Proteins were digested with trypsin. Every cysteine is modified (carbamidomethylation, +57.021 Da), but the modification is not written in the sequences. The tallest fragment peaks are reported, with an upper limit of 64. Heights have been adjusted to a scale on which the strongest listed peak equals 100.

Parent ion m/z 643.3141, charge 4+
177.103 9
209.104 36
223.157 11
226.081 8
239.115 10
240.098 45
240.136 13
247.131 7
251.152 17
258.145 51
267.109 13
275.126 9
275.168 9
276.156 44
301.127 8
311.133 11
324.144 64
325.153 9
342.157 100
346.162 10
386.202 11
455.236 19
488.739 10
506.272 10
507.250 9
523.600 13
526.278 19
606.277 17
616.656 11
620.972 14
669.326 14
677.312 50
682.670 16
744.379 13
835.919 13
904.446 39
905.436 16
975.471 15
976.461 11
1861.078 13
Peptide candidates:
* GFHLAPSHEEKPQHANLASQDEK - 99%
Formula: C111H168N34O37
Monoisotopic mass: 2569.2310 Da
Precursor error: -1.4 ppm
Intensity explained: 70%
Bond coverage: 11 of 22
From protein: Flagellar protein (F7218_05810, A0A7K1P1M1)
Location: 144-166
Residues whose order the peaks leave open: G1-H3, P6-S7, H8-E9, E10-K11, P12-H14, N16-L17, S19-D21, E22-K23
Fragment annotation:
177.103 9 a2
209.104 36 HA internal
223.157 11 HL-CO internal
226.081 8 ?
239.115 10 HE-CO internal
240.098 45 ?
240.136 13 ?
247.131 7 ?
251.152 17 HL internal
258.145 51 y2-H2O
267.109 13 HE internal
275.126 9 ?
275.168 9 ?
276.156 44 y2
301.127 8 ?
311.133 11 ?
324.144 64 b3-H2O
325.153 9 ?
342.157 100 b3
346.162 10 ?
386.202 11 NLAS internal
455.236 19 b4
488.739 10 b9^2
506.272 10 ?
507.250 9 ?
523.600 13 ?
526.278 19 b5
606.277 17 y5
616.656 11 ?
620.972 14 y16^3
669.326 14 y12^2
677.312 50 y6
682.670 16 ?
744.379 13 ?
835.919 13 ?
904.446 39 y8
905.436 16 ?
975.471 15 y9
976.461 11 b9
1861.078 13 ?